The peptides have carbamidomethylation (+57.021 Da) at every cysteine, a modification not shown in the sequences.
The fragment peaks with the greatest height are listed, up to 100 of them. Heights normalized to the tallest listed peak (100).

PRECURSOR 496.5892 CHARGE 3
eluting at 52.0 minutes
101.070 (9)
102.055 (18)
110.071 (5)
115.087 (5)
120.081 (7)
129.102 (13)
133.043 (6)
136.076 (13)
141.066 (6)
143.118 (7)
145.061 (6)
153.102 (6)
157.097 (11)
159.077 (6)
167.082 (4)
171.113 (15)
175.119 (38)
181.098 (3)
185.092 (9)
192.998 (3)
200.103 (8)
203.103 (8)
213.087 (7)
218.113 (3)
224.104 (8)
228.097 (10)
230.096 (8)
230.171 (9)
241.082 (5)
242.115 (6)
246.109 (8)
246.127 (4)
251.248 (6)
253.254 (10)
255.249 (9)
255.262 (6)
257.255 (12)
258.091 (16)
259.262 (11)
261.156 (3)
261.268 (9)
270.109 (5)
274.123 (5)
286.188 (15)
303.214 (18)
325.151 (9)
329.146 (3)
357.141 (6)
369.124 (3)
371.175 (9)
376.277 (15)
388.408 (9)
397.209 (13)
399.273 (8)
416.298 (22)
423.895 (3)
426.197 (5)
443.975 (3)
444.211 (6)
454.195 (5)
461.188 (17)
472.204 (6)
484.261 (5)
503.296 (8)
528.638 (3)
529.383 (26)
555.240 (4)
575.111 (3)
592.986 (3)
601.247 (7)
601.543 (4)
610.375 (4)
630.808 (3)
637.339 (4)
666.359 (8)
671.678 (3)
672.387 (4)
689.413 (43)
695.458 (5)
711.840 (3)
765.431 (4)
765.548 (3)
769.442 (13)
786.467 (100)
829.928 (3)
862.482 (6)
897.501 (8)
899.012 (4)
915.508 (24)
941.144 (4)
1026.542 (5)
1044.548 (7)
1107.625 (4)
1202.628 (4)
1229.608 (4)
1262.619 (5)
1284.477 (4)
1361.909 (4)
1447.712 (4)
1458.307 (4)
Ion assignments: 175.119 is y1 +R; 303.214 is y2 +K; 416.298 is y3 +L; 529.383 is y4 +L; 689.413 is y5 +C; 786.467 is y6 +P; 915.508 is y7 +E; 1044.548 is y8 +E; 1202.628 is y10 +GT; 444.211 is b5; 286.188 is y2-NH3; 399.273 is y3-NH3; 672.387 is y5-NH3; 769.442 is y6-NH3; 897.501 is y7-H2O; 1026.542 is y8-H2O; 181.098 is b2-H2O; 325.151 is b4-H2O; 426.197 is b5-H2O; 555.240 is b6-H2O; 171.113 is a2; 141.066 is internal GT-H2O; 145.061 is internal SG; 157.097 is internal PS-CO; 159.077 is internal GT; 167.082 is internal PS-H2O; 185.092 is internal PS; 224.104 is internal PSG-H2O; 228.097 is internal SGT-H2O; 230.096 is internal PC-CO; 242.115 is internal PSG; 246.109 is internal SGT; 246.127 is internal CL-CO; 258.091 is internal PC; 274.123 is internal CL; 371.175 is internal PCL; 472.204 is internal PSGTE; 484.261 is internal PCLL; 601.247 is internal PSGTEE; 102.055 is imm E; 133.043 is imm C(cam)
Call: TPSGTEEPCLLKR - 99%
Chemical formula: C62H106N18O22S | Theoretical neutral mass: 1486.7450 Da | Precursor mass error: +0.5 ppm | Explained intensity: 60% | Taxon: Mytilus galloprovincialis | Residues the ladder does not order: T1-S3, G4-T5

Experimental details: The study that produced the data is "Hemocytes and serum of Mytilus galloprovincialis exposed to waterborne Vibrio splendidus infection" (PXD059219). The material is from Mytilus galloprovincialis. Recorded for this sample: run type: fraction series; material: hemocytes; tmt mix: 5 control and 5 Vibrio splendidus infected pools; fraction: high pH fraction 2. The protein sample was treated with trypsin for digestion. The spectra were recorded on LTQ Orbitrap Elite.